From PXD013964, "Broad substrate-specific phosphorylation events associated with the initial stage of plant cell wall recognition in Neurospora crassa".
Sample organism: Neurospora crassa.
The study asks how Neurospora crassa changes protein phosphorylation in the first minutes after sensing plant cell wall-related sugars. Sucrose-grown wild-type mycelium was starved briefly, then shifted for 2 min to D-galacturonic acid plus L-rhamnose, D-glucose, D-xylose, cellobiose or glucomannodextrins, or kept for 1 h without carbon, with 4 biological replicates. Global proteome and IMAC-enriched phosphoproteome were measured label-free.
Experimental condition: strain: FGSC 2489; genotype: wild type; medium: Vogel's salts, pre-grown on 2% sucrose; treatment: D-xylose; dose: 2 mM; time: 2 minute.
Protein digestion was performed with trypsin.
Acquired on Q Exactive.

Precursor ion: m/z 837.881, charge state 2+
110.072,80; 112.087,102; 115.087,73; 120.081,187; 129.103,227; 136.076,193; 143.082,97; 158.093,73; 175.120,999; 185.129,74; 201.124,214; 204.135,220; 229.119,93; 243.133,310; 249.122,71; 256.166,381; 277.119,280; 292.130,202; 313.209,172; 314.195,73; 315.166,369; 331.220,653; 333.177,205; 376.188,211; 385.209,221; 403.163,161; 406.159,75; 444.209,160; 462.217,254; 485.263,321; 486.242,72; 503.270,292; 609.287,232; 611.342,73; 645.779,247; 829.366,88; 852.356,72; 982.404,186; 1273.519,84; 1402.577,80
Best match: AAIEYQMSYDGDRR
ID confidence: 0.90
Elemental formula: C70H107N21O25S | Calculated monoisotopic mass: 1673.7468 Da | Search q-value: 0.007 | From protein: 5-aminolevulinate synthase, mitochondrial (alv-1, Q7RVY5) | Protein's organism: Neurospora crassa | Observed mass: 1673.747 Da
Explained peaks:
  112.087 R-NH3 immonium
  115.087 a(2)
  136.076 Y immonium
  143.082 b(2)
  158.093 y(1)-NH3
  175.120 y(1)
  185.129 internal AI
  243.133 internal IE
  256.166 b(3)
  292.130 internal YQ
  313.209 y(2)-H2O
  314.195 y(2)-NH3
  331.220 y(2)
  385.209 b(4)
  485.263 y(4)-H2O
  486.242 y(4)-NH3
  503.270 y(4)
  645.779 y(10) 2+
  829.366 p-NH3 2+
  982.404 y(8)-NH3
  1273.519 y(10)-NH3
  1402.577 y(11)-NH3